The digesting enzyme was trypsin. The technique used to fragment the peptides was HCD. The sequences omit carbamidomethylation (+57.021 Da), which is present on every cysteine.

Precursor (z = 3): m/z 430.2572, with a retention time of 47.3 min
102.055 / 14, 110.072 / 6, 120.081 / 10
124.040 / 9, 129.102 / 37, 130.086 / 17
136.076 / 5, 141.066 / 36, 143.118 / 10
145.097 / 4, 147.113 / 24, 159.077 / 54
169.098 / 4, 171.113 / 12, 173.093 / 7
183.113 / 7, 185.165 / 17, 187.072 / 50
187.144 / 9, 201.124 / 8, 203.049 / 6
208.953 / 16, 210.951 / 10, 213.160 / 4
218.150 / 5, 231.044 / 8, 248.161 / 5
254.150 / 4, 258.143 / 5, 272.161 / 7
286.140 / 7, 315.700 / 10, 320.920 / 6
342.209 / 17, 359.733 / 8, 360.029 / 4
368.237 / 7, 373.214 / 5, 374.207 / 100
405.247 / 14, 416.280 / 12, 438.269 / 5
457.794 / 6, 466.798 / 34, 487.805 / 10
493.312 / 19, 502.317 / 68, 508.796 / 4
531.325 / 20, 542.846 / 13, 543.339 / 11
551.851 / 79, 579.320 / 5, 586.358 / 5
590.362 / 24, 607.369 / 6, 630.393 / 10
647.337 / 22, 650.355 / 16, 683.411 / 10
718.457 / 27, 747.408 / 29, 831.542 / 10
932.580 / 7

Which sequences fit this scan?
GEVATLKSRVTK
Reliability: 99%
Not ruled out: none close

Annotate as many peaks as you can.
E immonium: 102.055
y1-H2O: 129.102
y1-NH3: 130.086
VA-CO internal: 143.118
AT-CO internal: 145.097
y1: 147.113
a2: 159.077
VA internal: 171.113
AT internal: 173.093
VT-H2O internal: 183.113
b2: 187.072
VT internal: 201.124
y2: 248.161
VAT-H2O internal: 254.150
a3: 258.143
VAT internal: 272.161
b3: 286.140
y6^2+: 359.733
y10^3+: 368.237
y8-H2O^2+: 457.794
y8^2+: 466.798
y9-H2O^2+: 493.312
y9^2+: 502.317
y10-H2O^2+: 542.846
y10-NH3^2+: 543.339
y10^2+: 551.851
y5: 590.362
y11-H2O^2+: 607.369
y6: 718.457
y7: 831.542